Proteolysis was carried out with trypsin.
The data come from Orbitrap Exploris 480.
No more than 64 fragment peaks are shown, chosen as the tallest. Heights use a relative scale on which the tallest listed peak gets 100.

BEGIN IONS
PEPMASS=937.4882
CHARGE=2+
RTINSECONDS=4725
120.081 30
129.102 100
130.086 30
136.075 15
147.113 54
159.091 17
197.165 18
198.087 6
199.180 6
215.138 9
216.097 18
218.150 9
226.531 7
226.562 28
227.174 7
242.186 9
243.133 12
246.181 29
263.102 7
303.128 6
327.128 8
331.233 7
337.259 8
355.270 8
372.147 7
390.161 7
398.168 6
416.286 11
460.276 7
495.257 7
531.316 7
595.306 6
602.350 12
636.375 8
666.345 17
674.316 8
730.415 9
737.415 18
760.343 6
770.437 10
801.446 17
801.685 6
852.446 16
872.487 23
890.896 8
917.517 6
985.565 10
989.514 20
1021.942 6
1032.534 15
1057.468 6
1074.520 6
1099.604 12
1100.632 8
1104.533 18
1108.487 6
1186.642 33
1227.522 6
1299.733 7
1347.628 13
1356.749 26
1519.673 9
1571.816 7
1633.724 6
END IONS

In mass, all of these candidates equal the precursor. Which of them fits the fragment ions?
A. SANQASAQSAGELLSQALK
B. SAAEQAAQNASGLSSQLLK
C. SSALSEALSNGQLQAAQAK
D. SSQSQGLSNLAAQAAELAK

D: SSQSQGLSNLAAQAAELAK.

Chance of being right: 98%
Assignments: 147.113: y1+, 218.150: y2+, 331.233: y3+, 460.276: y4+, 531.316: y5+, 602.350: y6+, 730.415: y7+, 801.446: y8+, 872.487: y9+, 985.565: y10+, 1099.604: y11+, 1186.642: y12+, 1299.733: y13+, 1356.749: y14+, 303.128: b3+, 390.161: b4+, 129.102: y1-H2O+, 130.086: y1-NH3+, 372.147: b4-H2O+